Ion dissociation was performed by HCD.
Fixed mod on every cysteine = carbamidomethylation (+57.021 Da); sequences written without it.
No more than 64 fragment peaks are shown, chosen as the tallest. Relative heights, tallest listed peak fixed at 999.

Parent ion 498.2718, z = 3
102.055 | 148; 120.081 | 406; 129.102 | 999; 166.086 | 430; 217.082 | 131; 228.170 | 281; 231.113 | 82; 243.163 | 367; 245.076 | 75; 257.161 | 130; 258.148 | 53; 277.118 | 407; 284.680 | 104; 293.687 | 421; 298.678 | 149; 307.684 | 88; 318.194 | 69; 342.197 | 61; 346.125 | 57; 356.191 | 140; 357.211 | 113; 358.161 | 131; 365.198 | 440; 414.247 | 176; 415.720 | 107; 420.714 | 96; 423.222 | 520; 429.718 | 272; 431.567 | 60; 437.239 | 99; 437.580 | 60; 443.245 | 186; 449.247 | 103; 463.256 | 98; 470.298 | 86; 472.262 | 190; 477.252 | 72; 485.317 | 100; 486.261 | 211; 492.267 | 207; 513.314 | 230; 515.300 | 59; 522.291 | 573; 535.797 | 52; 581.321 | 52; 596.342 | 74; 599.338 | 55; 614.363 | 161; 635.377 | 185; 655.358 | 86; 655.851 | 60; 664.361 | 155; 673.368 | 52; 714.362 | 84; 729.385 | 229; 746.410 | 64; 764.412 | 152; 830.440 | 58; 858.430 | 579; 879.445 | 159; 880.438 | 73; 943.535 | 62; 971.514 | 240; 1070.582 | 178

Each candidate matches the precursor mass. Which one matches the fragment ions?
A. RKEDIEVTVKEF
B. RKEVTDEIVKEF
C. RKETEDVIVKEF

Option B. Matching b and y ions: 9 for A, 21 for B and 15 for C.

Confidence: firm
What each peak is: y1+ +F = 166.086 | y3+ +KE = 423.222 | y4+ +V = 522.291 | y5+ +I = 635.377 | y5++ = 318.194 | y6+ +E = 764.412 | y7+ +D = 879.445 | b3+ +RKE = 414.247 | b4+ +V = 513.314 | b4++ = 257.161 | b5+ +T = 614.363 | b5++ = 307.684 | b6+ +D = 729.385 | b6++ = 365.198 | b7+ +E = 858.430 | b7++ = 429.718 | b8+ +I = 971.514 | b8++ = 486.261 | b9+ +V = 1070.582 | b9++ = 535.797 | b11++ +KE = 664.361 | y2-H2O+ = 277.118 | y6-H2O+ = 746.410 | b5-H2O++ = 298.678 | b6-H2O++ = 356.191 | b7-H2O++ = 420.714 | b8-H2O++ = 477.252 | b11-H2O++ = 655.358 | b11-NH3++ = 655.851 | a4+ = 485.317 | a7+ = 830.440 | precursor-H2O+++ = 492.267 | TD internal = 217.082 | VK internal = 228.170 | DE internal = 245.076 | TDE internal = 346.125 | KEV internal = 357.211 | DEI internal = 358.161 | EIVK internal = 470.298 | immonium E = 102.055 | immonium F = 120.081